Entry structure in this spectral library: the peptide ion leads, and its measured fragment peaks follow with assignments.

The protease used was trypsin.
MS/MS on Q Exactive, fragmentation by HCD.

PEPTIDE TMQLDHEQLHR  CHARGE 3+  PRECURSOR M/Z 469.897
101.071;238 Q immonium
102.055;75 E immonium
104.053;144 M immonium
110.071;195 H immonium
120.080;113
129.102;658
130.086;67
133.042;162
141.101;178
143.117;108
147.112;99
157.096;816
157.132;147
175.118;354 y1
177.102;75
185.128;133
189.086;60
204.133;113
205.099;575 a2
212.138;264
214.155;69
233.094;103 b2
236.068;120
248.069;73
256.164;107
260.142;90
294.180;139
312.178;96 y2
345.223;95
351.201;78
375.131;135
386.531;66
401.692;79
409.182;136
410.214;250 y6++
425.258;65 y3
428.236;108
433.691;176
448.731;86
460.235;252
464.249;336
467.726;166 y7++
488.213;66 MQLD internal
522.268;68
524.267;266 y8++
546.790;125
553.320;118 y4
570.779;99
579.290;581 y9-H2O++
579.785;999 y9-NH3++
586.291;240
588.297;322 y9++
590.295;91
609.298;130
630.357;66
647.310;106
650.309;213
653.816;150 y10++
682.359;135 y5
685.359;95
756.396;198
781.350;156
819.417;109 y6
934.451;105 y7
Estimated probability: 99%

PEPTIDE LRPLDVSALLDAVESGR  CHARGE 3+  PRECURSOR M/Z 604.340
129.101;25
136.075;35
157.109;19 y1-H2O
157.133;24 AL-CO internal
159.075;31 SA internal
169.096;21 VS-H2O internal
171.112;31 AV internal
175.119;85 y1
183.149;33
185.127;27 AL internal
187.109;19 VS internal
199.179;22 LL-CO internal
199.496;19
201.123;47 LD-CO internal
219.032;27
227.174;24 LL internal
229.117;48 LD internal
270.191;26 b2
300.153;27 LDA internal
309.253;25
319.171;237 y3
342.201;36 LLD internal
360.187;23
382.224;167 b7-H2O++
391.230;37 b7++
417.742;210 b8-H2O++
419.325;37
426.749;146 b8++
430.206;29 y4-H2O
448.213;350 y4
483.289;139 b9++
547.281;357 y5
572.776;48
580.319;31
595.352;139 b5
595.771;29
597.349;36 b11++
618.317;464 y6
694.422;95 b6
703.387;28
733.343;999 y7
763.441;168 b7-H2O
781.456;89 b7
787.424;25
824.492;104 a8
846.431;432 y8
848.420;37
852.489;676 b8
920.043;24
937.582;50 a9
959.511;47 y9
965.575;513 b9
967.568;45
1264.713;24 b12
1478.715;31
1822.322;28
Estimated probability: 99%

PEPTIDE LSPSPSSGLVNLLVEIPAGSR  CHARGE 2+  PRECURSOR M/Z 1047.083
157.097;34 SP-CO internal
175.118;70 y1
185.091;129 SP internal
201.122;45 b2
254.114;30
280.165;33 b3-H2O
319.174;35 y3
367.198;28 b4-H2O
369.174;45 SPSP internal
385.204;46 b4
442.228;37 PSSGL internal
461.246;37
487.260;819 y5
541.298;57 PSSGLV internal
600.342;218 y6
626.309;51
638.318;41 b7-H2O
656.332;30 b7
673.326;81
713.347;42 b8
725.380;82
729.385;315 y7
768.425;42
826.428;51 b9
828.454;299 y8
839.435;34
846.474;27 y17-NH3++
854.979;513 y17++
907.493;29 b10-H2O
925.496;76 b10
935.487;29
938.017;85 y19-H2O++
941.539;252 y9
947.021;999 y19++
952.503;46
960.480;30
990.536;119 y20++
1038.076;58 parent-H2O++
1039.056;39
1054.625;109 y10
1065.589;45
1135.586;42 b12-NH3
1144.596;27
1152.625;62 b12
1164.675;34
1168.665;315 y11
1265.720;47 b13
1267.732;204 y12
1293.708;41
1319.668;30
1364.784;43 b14
1380.823;59 y13
1406.789;60
1410.730;31
1437.837;143 y14
1493.808;58 b15
1494.842;36
1524.863;76 y15
1606.909;55 b16
1611.897;43 y16
1708.954;233 y17
1710.983;35
1795.972;62 y18
1797.007;31
Estimated probability: 99%

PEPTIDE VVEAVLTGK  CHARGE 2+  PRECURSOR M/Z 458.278
70.066;113
72.081;894 V immonium
74.061;35 T immonium
79.712;35
84.045;65 E-H2O immonium
84.081;105 K-NH3 immonium
86.097;567 L/I immonium
96.771;63
96.777;33
101.071;66
102.055;49 E immonium
120.081;66
124.075;40
129.102;123 y1-H2O
136.075;55
141.101;19
143.117;80 AV-CO internal
147.112;75 y1
155.080;21
157.133;105
171.112;38 AV internal
171.148;999 a2
173.128;19
175.118;105
185.128;72
186.123;37 y2-H2O
199.143;394 b2
200.137;72
201.086;19 EA internal
201.122;43 y4-NH3++
204.134;75 y2
213.086;44
228.133;40
229.117;62 VE internal
246.180;128
256.648;38
282.144;20
288.202;65
289.161;130
300.150;65
305.180;188 y3
312.152;21
328.186;22 b3
372.695;89
398.251;19
402.244;103
418.265;118 y4
496.274;21
512.295;21
513.276;44
517.332;71 y5
530.304;97
588.367;190 y6
599.351;31
600.347;42
601.351;42
641.337;69
687.406;22
699.395;62 y7-H2O
702.371;20
710.351;47
717.410;679 y7
728.368;82
816.482;88 y8
Estimated probability: 99%